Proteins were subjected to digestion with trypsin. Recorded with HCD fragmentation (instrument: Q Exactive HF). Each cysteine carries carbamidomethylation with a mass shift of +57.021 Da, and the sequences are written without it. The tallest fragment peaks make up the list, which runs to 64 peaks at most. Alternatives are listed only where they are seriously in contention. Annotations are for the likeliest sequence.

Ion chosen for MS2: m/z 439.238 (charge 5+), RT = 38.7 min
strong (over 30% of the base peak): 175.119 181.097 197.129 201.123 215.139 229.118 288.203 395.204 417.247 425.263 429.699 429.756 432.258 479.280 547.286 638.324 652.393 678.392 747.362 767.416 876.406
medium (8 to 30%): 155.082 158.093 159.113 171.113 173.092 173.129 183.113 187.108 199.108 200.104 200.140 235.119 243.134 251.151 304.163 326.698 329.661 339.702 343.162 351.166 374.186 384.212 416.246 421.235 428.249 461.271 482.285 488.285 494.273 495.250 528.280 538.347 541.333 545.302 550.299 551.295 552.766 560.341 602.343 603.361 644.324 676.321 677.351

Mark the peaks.
175.119 = y1+ +R; 304.163 = y2+ +E; 432.258 = y3+ +K; 547.286 = y4+ +D; 676.321 = y5+ +E; 747.362 = y6+ +A; 374.186 = y6++; 876.406 = y7+ +E; 495.250 = y8++ +I; 552.766 = y9++ +D; 428.249 = b4+; 541.333 = b5+ +I; 678.392 = b6+ +H; 339.702 = b6++; 488.285 = b9++ +PTV; 602.343 = b11++ +ID; 158.093 = y1-NH3+; 329.661 = y5-H2O++; 429.699 = y7-H2O++; 479.280 = b9-H2O++

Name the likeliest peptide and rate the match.
KGELIHPTVIDIEAEDKER (99%)

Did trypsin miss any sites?
Cleavage was missed after K1 and K17, for a total of 2.

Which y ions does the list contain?
y1, y2, y3, y4, y5, y6, y7, y8 and y9.